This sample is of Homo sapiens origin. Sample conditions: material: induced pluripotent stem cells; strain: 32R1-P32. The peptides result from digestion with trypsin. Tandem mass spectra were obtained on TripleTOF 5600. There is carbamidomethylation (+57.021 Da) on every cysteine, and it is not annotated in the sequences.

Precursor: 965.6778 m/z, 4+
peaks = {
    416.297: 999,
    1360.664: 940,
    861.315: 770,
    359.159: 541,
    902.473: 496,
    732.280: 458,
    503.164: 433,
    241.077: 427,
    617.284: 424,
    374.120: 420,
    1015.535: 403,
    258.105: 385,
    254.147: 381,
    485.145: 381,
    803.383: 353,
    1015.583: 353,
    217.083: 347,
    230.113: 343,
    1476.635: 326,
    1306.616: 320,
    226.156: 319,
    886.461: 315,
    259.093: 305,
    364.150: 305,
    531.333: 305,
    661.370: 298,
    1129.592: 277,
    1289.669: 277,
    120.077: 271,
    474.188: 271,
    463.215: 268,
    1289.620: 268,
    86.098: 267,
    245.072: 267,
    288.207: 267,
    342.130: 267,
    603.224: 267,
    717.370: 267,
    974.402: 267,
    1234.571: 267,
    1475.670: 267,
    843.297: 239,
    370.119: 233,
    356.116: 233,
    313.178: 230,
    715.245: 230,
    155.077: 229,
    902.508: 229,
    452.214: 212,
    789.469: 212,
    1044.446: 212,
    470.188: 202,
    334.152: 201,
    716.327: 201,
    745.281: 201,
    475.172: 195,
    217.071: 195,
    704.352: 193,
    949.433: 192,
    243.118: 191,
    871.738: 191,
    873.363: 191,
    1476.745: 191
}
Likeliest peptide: TQEDEEEISTSPGVSEFVSDAFDACNLNQEDLRK
Estimated confidence: 0.90
PTMs: only the fixed ones | Precursor mass error: -5.0 ppm | Share of listed intensity explained: 52% | Backbone bonds with an ion: 15 of 33 | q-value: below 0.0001 | Protein: Synapse-associated protein 1 (SYAP1, Q96A49) | Residues: 259-292 | Neutral mass: 3858.682 Da | Residues the ladder does not order: T1-Q2, S9-F22, N28-E30, L32-K34
Peaks accounted for: 86.098 immonium L/I, 217.083 SE internal, 230.113 b2, 259.093 EE internal, 342.130 b3-17, 359.159 b3, 364.150 SEF internal, 374.120 EDE internal, 416.297 y3, 463.215 VSEF internal, 474.188 b4, 503.164 EDEE internal, 531.333 y4, 603.224 b5, 715.245 b6-17, 732.280 b6, 803.383 y13-17^2, 843.297 b7-18, 861.315 b7, 902.473 y7, 974.402 b8, 1015.535 y8, 1129.592 y9, 1289.620 y10, 1360.664 y11, 1475.670 y12